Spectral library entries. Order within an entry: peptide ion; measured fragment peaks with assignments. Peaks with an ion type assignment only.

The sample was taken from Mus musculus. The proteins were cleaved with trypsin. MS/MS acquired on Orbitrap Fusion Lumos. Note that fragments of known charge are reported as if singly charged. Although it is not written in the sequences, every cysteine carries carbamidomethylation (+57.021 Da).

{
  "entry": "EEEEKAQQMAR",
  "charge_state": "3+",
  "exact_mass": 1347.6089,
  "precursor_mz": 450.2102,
  "mz_array": [175.118, 231.096, 241.081, 246.155, 377.196, 457.239, 472.243, 472.738, 488.229, 505.253, 545.768, 633.312, 698.297, 704.353, 832.442, 961.486, 1072.519, 1201.558],
  "intensity_array": [20, 6, 34, 22, 50, 9, 7, 10, 6, 45, 18, 18, 6, 41, 43, 19, 100, 10],
  "label": ["y1", "a2", "b2-H2O", "y2", "y3", "internal EKAQ", "y8-H2O++", "y8-NH3++", "y4-NH3", "y4", "y9++", "y5", "b6-H2O", "y6", "y7", "y8", "y9-H2O", "y10-H2O"]
}
Chance of being right: 99%

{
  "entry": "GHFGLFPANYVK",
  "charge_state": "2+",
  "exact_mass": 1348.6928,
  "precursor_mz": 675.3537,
  "mz_array": [129.102, 136.076, 147.113, 167.093, 195.088, 246.182, 283.140, 324.145, 342.156, 399.178, 409.243, 484.268, 512.262, 523.287, 545.274, 646.841, 691.378, 838.447, 941.462, 951.530, 1008.551, 1104.524, 1138.590, 1155.618, 1203.591, 1349.700],
  "intensity_array": [2, 23, 5, 10, 64, 2, 2, 4, 27, 6, 1, 4, 16, 2, 2, 3, 40, 33, 9, 9, 60, 12, 2, 100, 7, 96],
  "label": ["y1-H2O", "immonium Y", "y1", "a2", "b2", "y2", "internal PAN", "b3-H2O", "b3", "b4", "y3", "a5", "b5", "y4", "internal PANYV", "y11++", "y6", "y7", "b9", "y8", "y9", "b10", "y10-NH3", "y10", "b11", "p"]
}
Chance of being right: 99%